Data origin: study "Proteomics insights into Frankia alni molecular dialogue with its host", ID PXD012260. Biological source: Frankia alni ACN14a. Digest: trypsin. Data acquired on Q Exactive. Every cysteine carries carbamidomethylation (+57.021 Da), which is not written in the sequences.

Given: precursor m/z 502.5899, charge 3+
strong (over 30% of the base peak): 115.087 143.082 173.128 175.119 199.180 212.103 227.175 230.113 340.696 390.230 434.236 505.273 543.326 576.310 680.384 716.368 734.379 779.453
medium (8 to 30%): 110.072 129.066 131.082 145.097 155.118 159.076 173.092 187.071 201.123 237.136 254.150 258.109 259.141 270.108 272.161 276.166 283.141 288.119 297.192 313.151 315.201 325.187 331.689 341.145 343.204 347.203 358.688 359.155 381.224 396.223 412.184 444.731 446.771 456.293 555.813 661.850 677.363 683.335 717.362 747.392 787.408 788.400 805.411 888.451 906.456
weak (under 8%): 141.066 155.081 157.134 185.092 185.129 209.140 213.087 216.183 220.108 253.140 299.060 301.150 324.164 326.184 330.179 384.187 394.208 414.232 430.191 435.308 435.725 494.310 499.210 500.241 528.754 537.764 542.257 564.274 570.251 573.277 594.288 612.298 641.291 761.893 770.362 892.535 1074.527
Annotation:
m/z 175.119: y1
m/z 276.166: y2
m/z 347.203: y3
m/z 434.236: y4
m/z 505.273: y5
m/z 253.140: y5²⁺
m/z 576.310: y6
m/z 677.363: y7
m/z 734.379: y8
m/z 805.411: y9
m/z 906.456: y10
m/z 143.082: b2
m/z 230.113: b3
m/z 414.232: b5
m/z 259.141: y2-NH3
m/z 330.179: y3-NH3
m/z 716.368: y8-H2O
m/z 358.688: y8-H2O²⁺
m/z 787.408: y9-H2O
m/z 394.208: y9-H2O²⁺
m/z 888.451: y10-H2O
m/z 444.731: y10-H2O²⁺
m/z 1074.527: y12-H2O
m/z 537.764: y12-H2O²⁺
m/z 573.277: y13-H2O²⁺
m/z 212.103: b3-H2O
m/z 325.187: b4-H2O
m/z 396.223: b5-H2O
m/z 683.335: b8-H2O
m/z 115.087: a2
m/z 129.066: internal AG
m/z 131.082: internal AS-CO
m/z 141.066: internal AS-H2O
m/z 145.097: internal TA-CO
m/z 155.081: internal TA-H2O
m/z 157.134: internal IA-CO
m/z 159.076: internal AS
m/z 173.092: internal TA
m/z 173.128: internal SI-CO
m/z 185.129: internal IA
m/z 187.071: internal GE
m/z 201.123: internal SI
m/z 254.150: internal ASI-H2O
m/z 258.109: internal AGE
m/z 270.108: internal GET-H2O
m/z 272.161: internal ASI
m/z 288.119: internal GET
m/z 301.150: internal AGTA
m/z 359.155: internal AGET
Possible peptides:
1. AASIAGETAGTAASATR: secure, 99%
PTMs: none
Elemental formula: C60H104N20O25
Mass error: -0.2 ppm
Share of listed intensity explained: 57%
Bond coverage: 13 of 16
Protein match: Uncharacterized protein (FRAAL6767, Q0RAZ8)
Taxon: Frankia alni
Residues whose order the peaks leave open: I4-A5, G6-E7
Likely interfering peptide: ILVHSLPAR/2 at m/z 503.31, with b2 227.175, y4 456.293, y5 543.326, y6 680.384, y7 779.453, y8 892.535